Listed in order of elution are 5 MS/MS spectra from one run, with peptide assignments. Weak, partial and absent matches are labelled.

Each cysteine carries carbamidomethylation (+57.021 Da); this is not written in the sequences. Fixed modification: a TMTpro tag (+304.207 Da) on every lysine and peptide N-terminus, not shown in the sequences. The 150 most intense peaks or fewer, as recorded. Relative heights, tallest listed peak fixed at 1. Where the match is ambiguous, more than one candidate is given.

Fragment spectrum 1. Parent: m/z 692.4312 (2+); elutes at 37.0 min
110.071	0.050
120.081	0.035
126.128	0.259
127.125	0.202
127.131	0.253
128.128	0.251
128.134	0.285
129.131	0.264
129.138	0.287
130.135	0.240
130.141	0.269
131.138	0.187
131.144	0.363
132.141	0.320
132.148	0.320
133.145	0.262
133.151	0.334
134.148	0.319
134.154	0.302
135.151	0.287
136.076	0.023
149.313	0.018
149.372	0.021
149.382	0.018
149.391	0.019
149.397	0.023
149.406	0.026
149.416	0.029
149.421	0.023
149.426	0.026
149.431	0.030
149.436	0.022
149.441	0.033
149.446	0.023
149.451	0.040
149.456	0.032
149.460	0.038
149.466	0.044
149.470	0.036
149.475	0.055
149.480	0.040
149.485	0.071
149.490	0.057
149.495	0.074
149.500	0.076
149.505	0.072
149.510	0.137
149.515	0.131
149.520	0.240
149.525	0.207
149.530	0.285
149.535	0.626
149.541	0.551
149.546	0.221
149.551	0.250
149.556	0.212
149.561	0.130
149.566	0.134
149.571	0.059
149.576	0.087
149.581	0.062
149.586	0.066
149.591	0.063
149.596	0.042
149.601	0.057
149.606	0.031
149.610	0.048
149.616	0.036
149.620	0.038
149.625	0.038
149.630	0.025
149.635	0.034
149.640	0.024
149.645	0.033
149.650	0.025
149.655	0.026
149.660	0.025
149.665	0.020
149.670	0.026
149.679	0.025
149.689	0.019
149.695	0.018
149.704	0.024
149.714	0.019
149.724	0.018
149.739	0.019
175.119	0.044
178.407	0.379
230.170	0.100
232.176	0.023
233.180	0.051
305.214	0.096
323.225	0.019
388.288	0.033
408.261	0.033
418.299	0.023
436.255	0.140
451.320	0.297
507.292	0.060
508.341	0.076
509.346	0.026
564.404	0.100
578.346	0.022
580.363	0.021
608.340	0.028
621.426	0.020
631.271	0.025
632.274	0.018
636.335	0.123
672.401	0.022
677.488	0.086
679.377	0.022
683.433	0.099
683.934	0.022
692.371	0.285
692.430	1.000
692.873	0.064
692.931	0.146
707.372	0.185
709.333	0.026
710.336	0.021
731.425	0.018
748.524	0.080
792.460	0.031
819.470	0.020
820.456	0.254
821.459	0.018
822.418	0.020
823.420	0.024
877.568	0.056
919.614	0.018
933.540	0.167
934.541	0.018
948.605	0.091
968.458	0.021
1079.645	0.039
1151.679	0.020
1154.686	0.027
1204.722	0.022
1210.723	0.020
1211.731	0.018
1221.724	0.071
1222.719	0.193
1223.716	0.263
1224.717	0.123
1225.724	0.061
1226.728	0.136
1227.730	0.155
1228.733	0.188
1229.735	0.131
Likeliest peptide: MAEALIK 0.98
Modifications: only the fixed ones
Molecular formula: C50[13C]14H112N10[15N]4O16S
Share of listed intensity explained: 50%
Bond coverage: 6 of 6
Labelled peaks:
- 451.32: y1
- 564.40: y2
- 677.49: y3
- 748.52: y4
- 877.57: y5
- 948.61: y6
- 436.26: b1
- 507.29: b2
- 636.34: b3
- 707.37: b4
- 820.46: b5
- 933.54: b6
- 408.26: a1
- 608.34: a3
- 679.38: a4
- 792.46: a5
- 692.43: precursor 2+
- 305.21: cleaved tag
- 126.13: reporter
- 127.13: reporter
- 127.13: reporter
- 128.13: reporter
- 128.13: reporter
- 129.13: reporter
- 129.14: reporter
- 130.14: reporter
- 130.14: reporter
- 131.14: reporter
- 131.14: reporter
- 132.14: reporter
- 132.15: reporter
- 133.15: reporter
- 133.15: reporter
- 134.15: reporter
- 134.15: reporter
- 135.15: reporter
- 692.93: precursor 2+ 13C
- 821.46: b5 13C
- 934.54: b6 13C

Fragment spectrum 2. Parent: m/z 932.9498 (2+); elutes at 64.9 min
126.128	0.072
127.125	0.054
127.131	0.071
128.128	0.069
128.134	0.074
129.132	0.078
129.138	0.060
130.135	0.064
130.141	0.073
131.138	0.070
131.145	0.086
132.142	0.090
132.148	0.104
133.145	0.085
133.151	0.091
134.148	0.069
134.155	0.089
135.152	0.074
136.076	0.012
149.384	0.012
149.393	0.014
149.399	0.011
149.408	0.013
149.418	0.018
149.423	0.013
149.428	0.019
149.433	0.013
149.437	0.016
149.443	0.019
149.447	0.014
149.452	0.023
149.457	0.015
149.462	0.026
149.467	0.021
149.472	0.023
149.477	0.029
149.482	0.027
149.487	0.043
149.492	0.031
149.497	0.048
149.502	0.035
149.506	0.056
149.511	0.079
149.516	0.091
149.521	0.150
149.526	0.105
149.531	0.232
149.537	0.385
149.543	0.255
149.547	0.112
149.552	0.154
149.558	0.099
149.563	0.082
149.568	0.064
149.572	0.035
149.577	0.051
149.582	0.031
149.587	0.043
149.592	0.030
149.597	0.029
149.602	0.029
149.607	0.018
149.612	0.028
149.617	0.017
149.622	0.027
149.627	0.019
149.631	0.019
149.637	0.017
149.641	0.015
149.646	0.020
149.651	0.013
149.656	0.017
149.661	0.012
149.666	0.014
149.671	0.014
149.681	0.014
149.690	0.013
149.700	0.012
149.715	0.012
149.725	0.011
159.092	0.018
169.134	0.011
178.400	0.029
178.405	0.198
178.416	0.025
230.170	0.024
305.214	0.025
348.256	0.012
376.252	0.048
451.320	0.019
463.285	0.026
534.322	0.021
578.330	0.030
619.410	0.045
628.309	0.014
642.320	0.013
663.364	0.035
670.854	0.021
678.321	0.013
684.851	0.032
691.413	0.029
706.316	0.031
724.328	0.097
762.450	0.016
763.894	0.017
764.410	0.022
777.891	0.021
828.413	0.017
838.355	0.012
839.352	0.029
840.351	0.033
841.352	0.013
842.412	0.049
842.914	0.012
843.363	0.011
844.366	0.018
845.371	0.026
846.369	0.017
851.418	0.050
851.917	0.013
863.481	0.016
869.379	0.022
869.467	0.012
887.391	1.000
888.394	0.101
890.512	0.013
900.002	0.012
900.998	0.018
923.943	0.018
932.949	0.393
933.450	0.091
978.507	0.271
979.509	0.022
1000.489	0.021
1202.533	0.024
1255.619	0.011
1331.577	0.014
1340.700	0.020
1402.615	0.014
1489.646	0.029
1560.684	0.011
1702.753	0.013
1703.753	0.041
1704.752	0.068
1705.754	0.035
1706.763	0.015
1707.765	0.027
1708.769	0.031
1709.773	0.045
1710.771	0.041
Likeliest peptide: ASAETVDPASLWEY with a sodium ion in place of a proton (+21.982 Da) (unlocalised) 0.90
Labelled peaks:
- 887.39: y7
- 1202.53: y10
- 1331.58: y11
- 1402.62: y12
- 1489.65: y13
- 376.25: b1
- 463.29: b2
- 534.32: b3
- 663.36: b4
- 764.41: b5
- 863.48: b6
- 978.51: b7
- 869.38: y7-H2O
- 348.26: a1
- 923.94: precursor-H2O 2+
- 932.95: precursor 2+
- 706.32: internal PASLWE(+21.98)
- 136.08: imm(Y)
- 159.09: imm(W)
- 305.21: cleaved tag
- 126.13: reporter
- 127.13: reporter
- 127.13: reporter
- 128.13: reporter
- 128.13: reporter
- 129.13: reporter
- 129.14: reporter
- 130.14: reporter
- 130.14: reporter
- 131.14: reporter
- 131.15: reporter
- 132.14: reporter
- 132.15: reporter
- 133.15: reporter
- 133.15: reporter
- 134.15: reporter
- 134.16: reporter
- 135.15: reporter
- 888.39: y7 13C
- 933.45: precursor 2+ 13C
- 979.51: b7 13C

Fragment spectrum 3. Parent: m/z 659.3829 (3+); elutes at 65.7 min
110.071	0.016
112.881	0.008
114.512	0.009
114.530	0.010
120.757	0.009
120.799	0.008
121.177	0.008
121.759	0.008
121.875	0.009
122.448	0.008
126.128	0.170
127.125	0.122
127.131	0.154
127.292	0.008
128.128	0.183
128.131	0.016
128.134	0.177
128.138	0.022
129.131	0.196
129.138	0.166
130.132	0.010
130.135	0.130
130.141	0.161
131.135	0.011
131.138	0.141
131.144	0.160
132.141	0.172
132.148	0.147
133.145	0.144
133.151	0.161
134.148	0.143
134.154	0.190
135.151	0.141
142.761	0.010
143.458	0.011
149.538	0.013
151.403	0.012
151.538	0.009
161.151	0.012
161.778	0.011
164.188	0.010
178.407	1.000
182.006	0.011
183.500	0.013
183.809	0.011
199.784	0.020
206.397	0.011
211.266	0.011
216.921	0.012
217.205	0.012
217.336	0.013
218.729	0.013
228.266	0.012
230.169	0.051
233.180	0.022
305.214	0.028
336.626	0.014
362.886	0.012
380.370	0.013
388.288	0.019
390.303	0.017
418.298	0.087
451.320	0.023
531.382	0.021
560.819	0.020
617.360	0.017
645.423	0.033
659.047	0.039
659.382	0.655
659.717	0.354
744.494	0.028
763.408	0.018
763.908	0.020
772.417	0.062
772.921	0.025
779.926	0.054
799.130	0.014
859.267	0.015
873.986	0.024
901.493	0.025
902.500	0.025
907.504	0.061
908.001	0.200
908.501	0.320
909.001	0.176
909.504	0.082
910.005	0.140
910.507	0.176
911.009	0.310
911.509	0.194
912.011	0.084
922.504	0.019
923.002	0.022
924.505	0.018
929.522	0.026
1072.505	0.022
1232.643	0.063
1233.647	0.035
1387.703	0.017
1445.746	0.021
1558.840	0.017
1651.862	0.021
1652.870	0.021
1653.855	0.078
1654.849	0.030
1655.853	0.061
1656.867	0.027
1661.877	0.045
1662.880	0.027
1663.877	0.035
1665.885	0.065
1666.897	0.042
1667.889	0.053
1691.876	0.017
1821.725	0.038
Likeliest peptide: ILNVPQELYEK, carrying a sodium ion in place of a proton (+21.982 Da) at an undetermined site 0.40 or anything else 0.60
Labelled peaks:
- 451.32: y1
- 1232.64: y7
- 1445.75: y9
- 1558.84: y10
- 779.93: y10 2+
- 418.30: b1
- 531.38: b2
- 645.42: b3
- 744.49: b4
- 390.30: a1
- 659.38: precursor 3+
- 305.21: cleaved tag
- 126.13: reporter
- 127.13: reporter
- 127.13: reporter
- 128.13: reporter
- 128.13: reporter
- 128.13: reporter
- 128.14: reporter
- 129.13: reporter
- 129.14: reporter
- 130.13: reporter
- 130.14: reporter
- 130.14: reporter
- 131.14: reporter
- 131.14: reporter
- 131.14: reporter
- 132.14: reporter
- 132.15: reporter
- 133.15: reporter
- 133.15: reporter
- 134.15: reporter
- 134.15: reporter
- 135.15: reporter
- 659.72: precursor 3+ 13C
- 1233.65: y7 13C

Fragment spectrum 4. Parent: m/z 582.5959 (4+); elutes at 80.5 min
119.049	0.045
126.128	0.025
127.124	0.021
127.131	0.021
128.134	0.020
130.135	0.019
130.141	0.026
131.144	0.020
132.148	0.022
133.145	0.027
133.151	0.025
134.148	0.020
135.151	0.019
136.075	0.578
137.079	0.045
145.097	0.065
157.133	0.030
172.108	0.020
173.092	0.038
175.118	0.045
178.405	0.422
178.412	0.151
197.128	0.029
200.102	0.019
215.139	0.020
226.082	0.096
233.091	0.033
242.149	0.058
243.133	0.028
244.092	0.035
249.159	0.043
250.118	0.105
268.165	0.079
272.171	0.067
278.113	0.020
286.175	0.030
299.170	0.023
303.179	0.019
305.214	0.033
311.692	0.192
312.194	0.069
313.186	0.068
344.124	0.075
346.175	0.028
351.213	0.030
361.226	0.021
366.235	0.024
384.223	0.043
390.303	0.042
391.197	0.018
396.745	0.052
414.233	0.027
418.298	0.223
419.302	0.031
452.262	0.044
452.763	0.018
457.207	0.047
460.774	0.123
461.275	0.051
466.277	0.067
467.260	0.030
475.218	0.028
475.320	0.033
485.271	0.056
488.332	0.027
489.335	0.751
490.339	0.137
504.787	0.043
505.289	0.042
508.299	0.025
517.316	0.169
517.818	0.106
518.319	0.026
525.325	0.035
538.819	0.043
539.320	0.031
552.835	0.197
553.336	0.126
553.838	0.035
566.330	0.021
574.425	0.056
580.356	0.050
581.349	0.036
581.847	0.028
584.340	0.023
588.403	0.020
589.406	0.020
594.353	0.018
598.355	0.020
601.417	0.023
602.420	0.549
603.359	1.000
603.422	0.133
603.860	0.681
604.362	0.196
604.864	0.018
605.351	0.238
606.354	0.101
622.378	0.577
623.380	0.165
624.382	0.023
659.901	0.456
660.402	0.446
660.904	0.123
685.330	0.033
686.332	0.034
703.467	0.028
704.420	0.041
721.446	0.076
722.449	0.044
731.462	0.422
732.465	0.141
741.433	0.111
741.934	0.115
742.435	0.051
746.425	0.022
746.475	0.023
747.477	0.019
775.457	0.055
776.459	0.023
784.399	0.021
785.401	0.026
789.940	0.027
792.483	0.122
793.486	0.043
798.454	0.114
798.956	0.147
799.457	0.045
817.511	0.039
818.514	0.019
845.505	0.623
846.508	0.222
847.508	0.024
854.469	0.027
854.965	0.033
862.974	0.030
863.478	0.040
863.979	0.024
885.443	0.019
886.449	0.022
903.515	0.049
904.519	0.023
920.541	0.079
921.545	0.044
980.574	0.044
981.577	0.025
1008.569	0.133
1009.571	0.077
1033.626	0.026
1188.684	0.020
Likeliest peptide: LALENYITALQAVPPRPR at M+1 0.99
Modifications: only the fixed ones
Molecular formula: C100[13C]7H177N27[15N]2O28
Share of listed intensity explained: 88%
Bond coverage: 16 of 17
Labelled peaks:
- 175.12: y1
- 272.17: y2
- 525.33: y4
- 622.38: y5
- 311.69: y5 2+
- 721.45: y6
- 361.23: y6 2+
- 792.48: y7
- 396.75: y7 2+
- 920.54: y8
- 460.77: y8 2+
- 1033.63: y9
- 517.32: y9 2+
- 552.84: y10 2+
- 603.36: y11 2+
- 659.90: y12 2+
- 741.43: y13 2+
- 798.45: y14 2+
- 862.97: y15 2+
- 418.30: b1
- 489.34: b2
- 602.42: b3
- 731.46: b4
- 845.51: b5
- 1008.57: b6
- 508.30: y4-NH3
- 605.35: y5-NH3
- 303.18: y5-NH3 2+
- 704.42: y6-NH3
- 775.46: y7-NH3
- 903.52: y8-NH3
- 452.26: y8-NH3 2+
- 1188.68: y11-NH3
- 594.35: y11-H2O 2+
- 789.94: y14-NH3 2+
- 854.47: y15-NH3 2+
- 390.30: a1
- 574.43: a3
- 703.47: a4
- 817.51: a5
- 980.57: a6
- 145.10: internal TA-CO
- 172.11: internal QA-CO
- 173.09: internal TA
- 197.13: internal VP
- 200.10: internal QA
- 215.14: internal IT
- 226.08: internal EN-H2O
- 242.15: internal LQ
- 243.13: internal LE
- 244.09: internal EN
- 250.12: internal NY-CO
- 268.17: internal AVP
- 278.11: internal NY
- 286.18: internal ITA
- 299.17: internal QAV
- 313.19: internal ALQ
- 351.21: internal PPR
- 384.22: internal ALQA
- 391.20: internal NYI
- 414.23: internal TALQ
- 136.08: imm(Y)
- 305.21: cleaved tag
- 126.13: reporter
- 127.12: reporter
- 127.13: reporter
- 128.13: reporter
- 130.14: reporter
- 130.14: reporter
- 131.14: reporter
- 132.15: reporter
- 133.15: reporter
- 133.15: reporter
- 134.15: reporter
- 135.15: reporter
- 137.08: imm(Y) 13C
- 312.19: y5 2+ 13C
- 419.30: b1 13C
- 452.76: y8-NH3 2+ 13C
- 461.28: y8 2+ 13C
- 490.34: b2 13C
- 517.82: y9 2+ 13C
- 518.32: y9 2+ 13C2
- 553.34: y10 2+ 13C
- 553.84: y10 2+ 13C2
- 603.42: b3 13C
- 603.86: y11 2+ 13C
- 604.36: y11 2+ 13C2
- 604.86: y11 2+ 13C3
- 606.35: y5-NH3 13C
- 623.38: y5 13C
- 624.38: y5 13C2
- 660.40: y12 2+ 13C
- 660.90: y12 2+ 13C2
- 722.45: y6 13C
- 732.47: b4 13C
- 741.93: y13 2+ 13C
- 742.44: y13 2+ 13C2
- 776.46: y7-NH3 13C
- 793.49: y7 13C
- 798.96: y14 2+ 13C
- 799.46: y14 2+ 13C2
- 818.51: a5 13C
- 846.51: b5 13C
- 847.51: b5 13C2
- 854.97: y15-NH3 2+ 13C
- 863.48: y15 2+ 13C
- 863.98: y15 2+ 13C2
- 904.52: y8-NH3 13C
- 921.55: y8 13C
- 981.58: a6 13C
- 1009.57: b6 13C

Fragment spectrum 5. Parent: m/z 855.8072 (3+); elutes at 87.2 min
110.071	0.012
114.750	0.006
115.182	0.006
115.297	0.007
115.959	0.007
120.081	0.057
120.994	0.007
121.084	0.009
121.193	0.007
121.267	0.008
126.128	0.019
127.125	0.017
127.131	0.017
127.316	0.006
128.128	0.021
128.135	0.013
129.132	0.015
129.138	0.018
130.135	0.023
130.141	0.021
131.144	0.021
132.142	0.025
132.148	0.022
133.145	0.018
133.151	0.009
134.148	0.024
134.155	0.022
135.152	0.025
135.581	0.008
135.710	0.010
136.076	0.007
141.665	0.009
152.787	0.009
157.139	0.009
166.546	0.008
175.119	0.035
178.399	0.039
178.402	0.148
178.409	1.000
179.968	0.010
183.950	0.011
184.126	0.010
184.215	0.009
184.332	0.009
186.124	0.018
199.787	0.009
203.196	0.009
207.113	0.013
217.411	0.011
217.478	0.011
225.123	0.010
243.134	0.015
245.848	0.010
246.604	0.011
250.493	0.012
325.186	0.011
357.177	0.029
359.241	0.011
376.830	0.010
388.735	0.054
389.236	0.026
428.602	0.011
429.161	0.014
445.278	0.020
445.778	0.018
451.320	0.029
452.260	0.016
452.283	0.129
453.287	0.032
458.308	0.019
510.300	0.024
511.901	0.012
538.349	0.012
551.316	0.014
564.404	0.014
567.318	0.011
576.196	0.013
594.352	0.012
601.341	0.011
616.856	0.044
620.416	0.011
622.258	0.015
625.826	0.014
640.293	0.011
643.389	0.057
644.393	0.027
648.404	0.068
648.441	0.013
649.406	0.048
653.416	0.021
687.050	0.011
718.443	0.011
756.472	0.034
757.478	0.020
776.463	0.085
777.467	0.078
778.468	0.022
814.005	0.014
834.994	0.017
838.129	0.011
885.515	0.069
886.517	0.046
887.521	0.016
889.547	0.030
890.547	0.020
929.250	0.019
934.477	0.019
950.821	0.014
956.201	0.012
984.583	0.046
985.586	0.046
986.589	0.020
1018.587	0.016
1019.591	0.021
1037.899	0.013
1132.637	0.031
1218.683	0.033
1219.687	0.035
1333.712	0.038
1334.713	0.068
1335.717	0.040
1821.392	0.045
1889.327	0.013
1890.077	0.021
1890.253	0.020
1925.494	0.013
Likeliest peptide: FPVQLENVDSFVELGQVALR at M+1 0.99
Modifications: only the fixed ones
Molecular formula: C111[13C]7H187N27[15N]2O34
Share of listed intensity explained: 44%
Bond coverage: 15 of 19
Labelled peaks:
- 175.12: y1
- 359.24: y3
- 458.31: y4
- 643.39: y6
- 756.47: y7
- 885.52: y8
- 984.58: y9
- 1218.68: y11
- 1333.71: y12
- 452.28: b1
- 648.40: b3
- 776.46: b4
- 889.55: b5
- 1018.59: b6
- 1132.64: b7
- 325.19: internal PVQ
- 357.18: internal LEN
- 567.32: internal PVQLE
- 120.08: imm(F)
- 126.13: reporter
- 127.13: reporter
- 127.13: reporter
- 128.13: reporter
- 128.14: reporter
- 129.13: reporter
- 129.14: reporter
- 130.14: reporter
- 130.14: reporter
- 131.14: reporter
- 132.14: reporter
- 132.15: reporter
- 133.15: reporter
- 133.15: reporter
- 134.15: reporter
- 134.16: reporter
- 135.15: reporter
- 121.08: imm(F) 13C
- 453.29: b1 13C
- 644.39: y6 13C
- 649.41: b3 13C
- 757.48: y7 13C
- 777.47: b4 13C
- 778.47: b4 13C2
- 886.52: y8 13C
- 887.52: y8 13C2
- 890.55: b5 13C
- 985.59: y9 13C
- 986.59: y9 13C2
- 1019.59: b6 13C
- 1219.69: y11 13C
- 1334.71: y12 13C
- 1335.72: y12 13C2

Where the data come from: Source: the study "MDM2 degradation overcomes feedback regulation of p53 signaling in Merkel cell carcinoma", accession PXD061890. The material is from Homo sapiens. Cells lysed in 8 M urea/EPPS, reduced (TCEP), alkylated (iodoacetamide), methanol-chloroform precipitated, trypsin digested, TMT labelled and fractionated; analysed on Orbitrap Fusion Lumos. Digestion: trypsin. Instrument: Orbitrap Fusion Lumos, HCD.